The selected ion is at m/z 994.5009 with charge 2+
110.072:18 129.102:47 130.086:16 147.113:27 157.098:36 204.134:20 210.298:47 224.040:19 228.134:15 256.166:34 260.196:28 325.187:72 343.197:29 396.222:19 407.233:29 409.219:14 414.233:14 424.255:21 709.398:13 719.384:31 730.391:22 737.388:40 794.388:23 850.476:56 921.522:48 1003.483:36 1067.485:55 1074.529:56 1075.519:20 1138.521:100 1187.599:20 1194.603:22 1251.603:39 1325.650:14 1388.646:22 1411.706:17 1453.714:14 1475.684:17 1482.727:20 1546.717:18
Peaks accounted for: y1+ +K at 147.11 | y2+ +I at 260.20 | y3+ +M[+15.9949] at 407.23 | y6+ +MQQ at 794.39 | y9+ +GTD at 1067.49 | y10+ +A at 1138.52 | y11+ +I at 1251.60 | y12+ +H at 1388.65 | y13+ +S at 1475.68 | y14+ +A at 1546.72 | b2+ +GV at 157.10 | b3+ +V at 256.17 | b4+ +S at 343.20 | b8+ at 737.39 | b9+ +I at 850.48 | b10+ +A at 921.52 | b13+ +GTD at 1194.60 | b14+ +M at 1325.65 | b15+ +Q at 1453.71 | y1-NH3+ at 130.09 | y6-CH4SO+ at 730.39 | y9-CH4SO+ at 1003.48 | y10-CH4SO+ at 1074.53 | y11-CH4SO+ at 1187.60 | y13-CH4SO+ at 1411.71 | y14-CH4SO+ at 1482.73 | b4-H2O+ at 325.19 | b5-H2O+ at 424.26 | b8-H2O+ at 719.38 | a2+ at 129.10 | a8+ at 709.40 | int ASHI at 409.22 | imm(H) at 110.07
Peptide: GVVSVASHIAGTDMQQM[+15.9949]IK, 99%
Molecular formula: C83H142N24O28S2
Mass error: +0.3 ppm
Share of listed intensity explained: 87%
Cleavages seen: 15 of 18
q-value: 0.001
Residues the ladder does not order: G1-V2, G11-D13

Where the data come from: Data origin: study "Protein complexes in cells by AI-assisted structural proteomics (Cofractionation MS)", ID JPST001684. The sample comes from Bacillus subtilis subsp. subtilis str. 168. Sample details: strain: 168. The digest was prepared with trypsin. Instrument | Q Exactive.